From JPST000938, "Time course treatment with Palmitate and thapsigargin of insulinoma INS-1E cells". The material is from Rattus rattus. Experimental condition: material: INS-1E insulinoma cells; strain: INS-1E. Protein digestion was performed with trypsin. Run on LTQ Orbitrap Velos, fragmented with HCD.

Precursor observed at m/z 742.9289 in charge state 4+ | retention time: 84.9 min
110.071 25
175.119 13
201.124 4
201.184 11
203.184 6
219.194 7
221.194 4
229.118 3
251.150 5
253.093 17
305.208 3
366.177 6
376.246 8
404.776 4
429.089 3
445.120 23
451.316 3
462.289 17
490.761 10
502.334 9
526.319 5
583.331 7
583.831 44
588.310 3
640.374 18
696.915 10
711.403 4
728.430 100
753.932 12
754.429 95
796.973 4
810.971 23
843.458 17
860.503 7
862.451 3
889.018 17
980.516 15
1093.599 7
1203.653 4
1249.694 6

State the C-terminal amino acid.
That is arginine (R).

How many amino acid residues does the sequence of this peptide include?
Number of residues: 21.

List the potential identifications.
[+304.2054]-AK[+304.2054]DQDILDLVGVLHDPETLLR (high, 99%)

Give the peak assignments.
110.071	imm. H
175.119	y1
201.124	internal-DI-CO
229.118	internal-DI
251.150	internal-LH
253.093	internal-HD
305.208	cleaved tag
366.177	internal-LHD
376.246	b1
404.776	b2 2+
462.289	b3 2+
490.761	y8 2+
502.334	y4
526.319	b4 2+
583.831	b5 2+
640.374	b6 2+
696.915	b7 2+
711.403	y6-NH3
728.430	y6
754.429	b8 2+
810.971	b9 2+
843.458	y7
860.503	b10 2+
889.018	b11 2+
980.516	y8
1093.599	y9
1249.694	y11

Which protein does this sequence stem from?
Porphobilinogen deaminase (Hmbs, P19356, Rattus norvegicus), residues 226 to 246.

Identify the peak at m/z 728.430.
mz=728.430; ion=y6; description=the last 6 residues (PETLLR), charge 1+